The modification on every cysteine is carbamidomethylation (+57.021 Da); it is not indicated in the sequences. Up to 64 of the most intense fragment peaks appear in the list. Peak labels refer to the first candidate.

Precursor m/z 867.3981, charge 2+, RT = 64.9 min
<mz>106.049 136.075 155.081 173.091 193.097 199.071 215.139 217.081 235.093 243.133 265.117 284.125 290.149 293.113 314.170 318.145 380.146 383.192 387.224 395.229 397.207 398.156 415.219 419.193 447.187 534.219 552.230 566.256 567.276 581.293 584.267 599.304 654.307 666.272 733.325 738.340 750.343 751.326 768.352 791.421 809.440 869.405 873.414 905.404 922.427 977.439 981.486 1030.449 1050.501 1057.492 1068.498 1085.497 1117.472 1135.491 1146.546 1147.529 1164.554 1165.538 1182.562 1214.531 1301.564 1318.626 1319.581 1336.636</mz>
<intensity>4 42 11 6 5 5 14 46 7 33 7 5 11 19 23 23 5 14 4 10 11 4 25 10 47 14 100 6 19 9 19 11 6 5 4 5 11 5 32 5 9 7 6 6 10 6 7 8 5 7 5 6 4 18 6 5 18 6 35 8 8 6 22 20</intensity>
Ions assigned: 552.230 [y5], 447.187 [internal PGYE], 217.081 [y2-H2O], 136.075 [imm(Y)], 1182.562 [b12], 243.133 [b2], 415.219 [b4], 314.170 [b3], 318.145 [internal PGY], 1319.581 [y13], 1336.636 [b14], 293.113 [internal YE], 567.276 [internal PSPLGD], 584.267 [internal PLGDSN], 1164.554 [b12-H2O], 1135.491 [y11], 215.139 [a2], 383.192 [internal TPSP], 534.219 [y5-H2O], 155.081 [internal PG], 397.207 [b4-H2O], 599.304 [b6], 395.229 [internal PSPL], 581.293 [b6-H2O], 809.440 [b8], 1301.564 [y13-H2O], 265.117 [internal YE-CO], 981.486 [b10], 235.093 [y2], 1318.626 [b14-H2O], 173.091 [internal AT], 1165.538 [b12-NH3], 791.421 [b8-H2O], 1050.501 [b11-H2O], 666.272 [y6], 380.146 [y3-H2O], 106.049 [y1], 387.224 [a4], 1117.472 [y11-H2O], 398.156 [y3]
Candidate: IEATPSPLGDSNPGYES, probability 99%
Mods: none
Molecular formula: C74H112N18O30
Mass error: +1.4 ppm
Matched intensity: 79%
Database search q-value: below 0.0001
Source protein: Plastid-lipid-associated protein 13 (KIW84_062793, A0A9D4W5Y0)
Residues: 283-299
Taxon: Pisum sativum
Precursor neutral mass: 1732.782 Da
Order not shown by the fragments: I1-E2, P5-S6, P7-L8, G9-D10, P13-G14

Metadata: Sample from Lathyrus oleraceus. Sample conditions: material: chloroplast membrane fraction; extract: sucrose gradient membrane fraction, in-gel tryptic digest. Enzymatic digestion was performed using trypsin. The mass spectrometer was Orbitrap Eclipse.